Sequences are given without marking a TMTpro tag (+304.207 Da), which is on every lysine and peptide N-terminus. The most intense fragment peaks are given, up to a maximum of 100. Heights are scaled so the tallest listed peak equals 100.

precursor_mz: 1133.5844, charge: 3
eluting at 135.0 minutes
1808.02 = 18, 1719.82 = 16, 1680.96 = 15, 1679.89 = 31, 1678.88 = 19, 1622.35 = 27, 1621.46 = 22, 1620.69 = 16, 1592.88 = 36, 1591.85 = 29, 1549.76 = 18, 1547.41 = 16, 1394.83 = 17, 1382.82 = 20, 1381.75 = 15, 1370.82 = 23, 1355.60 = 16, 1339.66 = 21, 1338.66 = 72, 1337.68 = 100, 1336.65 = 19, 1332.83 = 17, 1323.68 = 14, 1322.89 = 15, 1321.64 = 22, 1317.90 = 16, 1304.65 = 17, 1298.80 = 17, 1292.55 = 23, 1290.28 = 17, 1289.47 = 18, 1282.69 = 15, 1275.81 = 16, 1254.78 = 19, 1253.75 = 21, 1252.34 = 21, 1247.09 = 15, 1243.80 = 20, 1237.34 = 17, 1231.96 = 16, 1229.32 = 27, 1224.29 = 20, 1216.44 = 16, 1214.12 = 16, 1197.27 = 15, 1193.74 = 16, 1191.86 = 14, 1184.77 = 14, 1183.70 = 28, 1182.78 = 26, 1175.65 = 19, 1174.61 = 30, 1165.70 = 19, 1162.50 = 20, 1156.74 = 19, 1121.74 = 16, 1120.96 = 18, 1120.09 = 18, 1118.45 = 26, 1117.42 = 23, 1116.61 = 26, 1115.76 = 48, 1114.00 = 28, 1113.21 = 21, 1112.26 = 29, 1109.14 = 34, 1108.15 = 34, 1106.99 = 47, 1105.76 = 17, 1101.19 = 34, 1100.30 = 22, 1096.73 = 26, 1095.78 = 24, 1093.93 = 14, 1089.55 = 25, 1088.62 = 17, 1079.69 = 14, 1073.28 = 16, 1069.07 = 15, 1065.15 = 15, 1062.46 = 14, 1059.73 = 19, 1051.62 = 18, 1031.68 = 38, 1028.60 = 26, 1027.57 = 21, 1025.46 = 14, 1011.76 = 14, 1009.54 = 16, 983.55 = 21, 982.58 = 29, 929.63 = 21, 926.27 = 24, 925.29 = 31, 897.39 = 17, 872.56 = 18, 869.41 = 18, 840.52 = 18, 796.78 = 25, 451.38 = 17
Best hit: LSEEYTFYPDAVSPLQ[+0.9840]ASILQLQHGMR (0.70); alternatively LSEEYTFYPDAVSPLQASILQLQ[+0.9840]HGMR (0.10); alternatively LSEEYTFYPDAVSPLQASILQ[+0.9840]LQHGMR (0.05)
Positional isomers that this scan does not fully resolve.
From protein: Midasin (MDN1, Q9NU22)
Residues: 3386-3412
Protein's organism: Homo sapiens
Interpreted peaks, assuming the first:
ion	m/z
y7	869.41
y8	982.58
y10	1182.78
y11	1253.75
y12	1382.82
y14	1592.88
y15	1679.89
y15++	840.52
y17++	925.29
y19++	1031.68
y22++	1237.34
b6	1027.57
b7	1174.61
b8	1337.68
b10	1549.76
b12	1719.82
b25++	1547.41
y8 isotope	983.55
b7 isotope	1175.65
y11 isotope	1254.78
b8 isotope	1338.66
y15 isotope	1680.96

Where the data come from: The material is from Homo sapiens. Protein cleavage by trypsin. Instrument: Orbitrap Fusion Lumos (fragmentation by CID). MS2 resolution: low (0.5 m/z tolerance).